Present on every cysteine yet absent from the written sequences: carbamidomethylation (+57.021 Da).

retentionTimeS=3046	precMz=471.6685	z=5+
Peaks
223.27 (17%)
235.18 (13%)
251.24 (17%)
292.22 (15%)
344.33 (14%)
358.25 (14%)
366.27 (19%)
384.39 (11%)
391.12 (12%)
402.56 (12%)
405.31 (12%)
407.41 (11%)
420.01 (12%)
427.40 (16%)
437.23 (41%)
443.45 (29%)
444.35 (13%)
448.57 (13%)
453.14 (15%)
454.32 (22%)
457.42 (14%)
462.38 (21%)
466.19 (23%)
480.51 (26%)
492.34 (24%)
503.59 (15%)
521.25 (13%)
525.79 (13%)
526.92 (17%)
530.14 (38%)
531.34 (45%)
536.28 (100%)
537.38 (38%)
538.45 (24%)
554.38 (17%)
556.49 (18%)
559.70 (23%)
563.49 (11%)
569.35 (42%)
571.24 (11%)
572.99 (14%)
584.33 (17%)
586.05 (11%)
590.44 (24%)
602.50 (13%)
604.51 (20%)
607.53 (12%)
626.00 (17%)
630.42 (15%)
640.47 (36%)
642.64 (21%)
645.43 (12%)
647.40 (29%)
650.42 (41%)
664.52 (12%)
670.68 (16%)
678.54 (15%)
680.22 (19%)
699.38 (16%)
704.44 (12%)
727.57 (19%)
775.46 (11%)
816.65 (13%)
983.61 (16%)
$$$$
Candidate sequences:
1. HIDAPLKWNPAKPHVIGYAVK 99%
Formula: C112H172N30O26; Monoisotopic mass: 2353.3059 Da; Error: +0.1 ppm; Share of listed intensity explained: 32%; Cleavages seen: 11 of 20; Source protein: Thiol S-methyltransferase TMT1A-like (LOC110074168, A0A6J0STR3); Residues: 226-246; Taxon: Pogona vitticeps
Explained peaks: 251.24 (b(2)) | 366.27 (b(3)) | 437.23 (b(4)) | 536.28 (b(14)+++) | 537.38 (y(5)) | 556.49 (y(10)++) | 569.35 (b(15)+++) | 640.47 (y(12)++) | 647.40 (b(6)) | 650.42 (y(6)) | 775.46 (b(7)) | 983.61 (y(9))

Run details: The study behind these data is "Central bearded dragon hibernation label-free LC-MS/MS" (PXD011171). Sample origin: Pogona vitticeps. The proteins were cleaved with trypsin. The instrument was Orbitrap Fusion Lumos. Low-resolution MS/MS; allow 0.5 m/z on fragment masses.